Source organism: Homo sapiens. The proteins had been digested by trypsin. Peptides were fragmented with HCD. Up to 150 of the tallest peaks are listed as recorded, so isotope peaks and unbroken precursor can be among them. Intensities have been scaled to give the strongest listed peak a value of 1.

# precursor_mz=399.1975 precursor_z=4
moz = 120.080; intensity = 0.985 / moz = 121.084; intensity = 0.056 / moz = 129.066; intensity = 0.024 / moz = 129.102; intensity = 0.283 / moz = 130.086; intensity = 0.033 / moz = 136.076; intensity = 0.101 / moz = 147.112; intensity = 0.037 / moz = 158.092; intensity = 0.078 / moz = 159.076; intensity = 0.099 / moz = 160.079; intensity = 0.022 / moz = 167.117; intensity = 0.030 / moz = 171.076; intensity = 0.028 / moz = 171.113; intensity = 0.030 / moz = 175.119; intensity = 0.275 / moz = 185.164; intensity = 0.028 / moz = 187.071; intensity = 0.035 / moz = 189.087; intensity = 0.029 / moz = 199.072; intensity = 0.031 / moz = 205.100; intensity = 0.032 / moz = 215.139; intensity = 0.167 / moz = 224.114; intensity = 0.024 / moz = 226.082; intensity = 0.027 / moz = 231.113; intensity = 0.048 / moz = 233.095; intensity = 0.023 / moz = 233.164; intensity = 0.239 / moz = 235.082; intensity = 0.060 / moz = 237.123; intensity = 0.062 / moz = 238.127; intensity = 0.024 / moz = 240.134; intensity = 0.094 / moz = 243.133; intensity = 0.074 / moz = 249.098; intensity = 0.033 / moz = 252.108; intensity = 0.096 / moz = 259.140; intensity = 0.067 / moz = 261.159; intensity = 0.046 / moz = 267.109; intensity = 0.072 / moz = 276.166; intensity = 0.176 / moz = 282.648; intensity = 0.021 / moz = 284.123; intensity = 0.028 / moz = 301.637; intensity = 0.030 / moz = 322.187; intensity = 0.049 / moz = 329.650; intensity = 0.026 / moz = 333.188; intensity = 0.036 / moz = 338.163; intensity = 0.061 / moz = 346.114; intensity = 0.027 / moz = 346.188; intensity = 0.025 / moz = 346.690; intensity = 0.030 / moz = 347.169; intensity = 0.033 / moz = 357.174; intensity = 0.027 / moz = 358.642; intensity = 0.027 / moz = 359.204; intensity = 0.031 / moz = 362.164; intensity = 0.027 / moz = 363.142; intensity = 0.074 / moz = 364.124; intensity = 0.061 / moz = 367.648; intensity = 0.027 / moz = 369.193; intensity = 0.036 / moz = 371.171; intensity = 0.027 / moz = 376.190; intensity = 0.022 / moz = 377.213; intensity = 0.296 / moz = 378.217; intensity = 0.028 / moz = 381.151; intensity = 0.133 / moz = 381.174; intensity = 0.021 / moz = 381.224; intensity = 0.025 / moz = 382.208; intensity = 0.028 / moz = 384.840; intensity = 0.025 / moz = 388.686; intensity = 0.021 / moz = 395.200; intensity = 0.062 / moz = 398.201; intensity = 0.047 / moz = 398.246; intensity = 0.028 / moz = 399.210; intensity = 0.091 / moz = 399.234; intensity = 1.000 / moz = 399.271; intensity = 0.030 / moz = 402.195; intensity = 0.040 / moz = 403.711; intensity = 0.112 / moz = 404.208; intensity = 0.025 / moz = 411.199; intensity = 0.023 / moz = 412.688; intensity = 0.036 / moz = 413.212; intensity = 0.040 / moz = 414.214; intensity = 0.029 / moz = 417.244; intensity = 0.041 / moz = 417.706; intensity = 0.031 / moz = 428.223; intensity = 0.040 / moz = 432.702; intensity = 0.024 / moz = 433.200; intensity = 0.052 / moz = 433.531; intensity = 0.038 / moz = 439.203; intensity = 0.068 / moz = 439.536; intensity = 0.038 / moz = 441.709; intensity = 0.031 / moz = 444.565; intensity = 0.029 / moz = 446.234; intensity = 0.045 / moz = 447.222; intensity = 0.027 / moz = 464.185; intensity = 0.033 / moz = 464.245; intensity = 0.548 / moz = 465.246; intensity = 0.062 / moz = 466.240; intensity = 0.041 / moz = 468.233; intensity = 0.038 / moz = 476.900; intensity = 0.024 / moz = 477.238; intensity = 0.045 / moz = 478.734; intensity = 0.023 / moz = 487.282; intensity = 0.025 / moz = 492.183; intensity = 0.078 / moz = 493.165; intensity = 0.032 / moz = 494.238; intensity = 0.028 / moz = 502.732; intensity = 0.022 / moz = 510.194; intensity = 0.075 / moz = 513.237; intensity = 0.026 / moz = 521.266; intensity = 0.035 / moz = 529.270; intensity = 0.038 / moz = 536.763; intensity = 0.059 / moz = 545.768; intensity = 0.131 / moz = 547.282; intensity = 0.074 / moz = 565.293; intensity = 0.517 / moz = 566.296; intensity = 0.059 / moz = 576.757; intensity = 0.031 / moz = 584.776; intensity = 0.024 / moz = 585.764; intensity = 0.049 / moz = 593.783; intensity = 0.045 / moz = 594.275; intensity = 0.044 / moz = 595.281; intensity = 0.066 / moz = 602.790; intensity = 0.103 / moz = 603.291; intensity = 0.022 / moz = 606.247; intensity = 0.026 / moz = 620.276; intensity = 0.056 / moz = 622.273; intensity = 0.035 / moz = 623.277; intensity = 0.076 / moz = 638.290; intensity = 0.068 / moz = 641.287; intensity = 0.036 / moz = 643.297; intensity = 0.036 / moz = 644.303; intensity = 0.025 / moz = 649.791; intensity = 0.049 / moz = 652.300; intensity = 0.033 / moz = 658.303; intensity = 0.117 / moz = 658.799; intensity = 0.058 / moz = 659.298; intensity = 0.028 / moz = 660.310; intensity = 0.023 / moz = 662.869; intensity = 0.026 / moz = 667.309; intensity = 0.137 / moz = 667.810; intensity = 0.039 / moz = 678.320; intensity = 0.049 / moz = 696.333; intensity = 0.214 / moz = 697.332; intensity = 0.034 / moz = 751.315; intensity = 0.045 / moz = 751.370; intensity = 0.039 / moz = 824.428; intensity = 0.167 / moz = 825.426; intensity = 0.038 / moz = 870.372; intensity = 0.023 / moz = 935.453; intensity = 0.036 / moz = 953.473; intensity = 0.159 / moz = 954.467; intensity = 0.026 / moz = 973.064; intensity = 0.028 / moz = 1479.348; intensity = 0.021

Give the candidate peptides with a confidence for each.
FLENHEKMTSTTR (confident, 99%)

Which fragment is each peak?
175.119 (y1) | 276.166 (y2) | 377.213 (y3) | 464.245 (y4) | 565.293 (y5) | 696.333 (y6) | 824.428 (y7) | 953.473 (y8) | 477.238 (y8++) | 545.768 (y9++) | 602.790 (y10++) | 402.195 (y10+++) | 667.309 (y11++) | 261.159 (b2) | 158.092 (y1-NH3) | 259.140 (y2-NH3) | 359.204 (y3-H2O) | 446.234 (y4-H2O) | 447.222 (y4-NH3) | 224.114 (y4-NH3++) | 547.282 (y5-H2O) | 678.320 (y6-H2O) | 403.711 (y7-H2O++) | 935.453 (y8-H2O) | 468.233 (y8-H2O++) | 536.763 (y9-H2O++) | 593.783 (y10-H2O++) | 594.275 (y10-NH3++) | 658.303 (y11-H2O++) | 233.164 (a2) | 171.076 (int. TS-H2O) | 189.087 (int. TS) | 205.100 (int. MT-CO) | 215.139 (int. LE-CO) | 233.095 (int. MT) | 243.133 (int. LE) | 249.098 (int. HE-H2O) | 252.108 (int. NH) | 267.109 (int. HE) | 357.174 (int. LEN) | 363.142 (int. ENH-H2O) | 381.151 (int. ENH) | 395.200 (int. HEK) | 494.238 (int. LENH) | 510.194 (int. ENHE) | 120.080 (imm F) | 121.084 (imm F isotope) | 378.217 (y3 isotope) | 465.246 (y4 isotope) | 566.296 (y5 isotope) | 603.291 (y10++ isotope) | 667.810 (y11++ isotope) | 697.332 (y6 isotope) | 825.426 (y7 isotope)

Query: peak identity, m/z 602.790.
m/z 602.790 is labelled y10++, which refers to the last 10 residues (NHEKMTSTTR), charge 2+.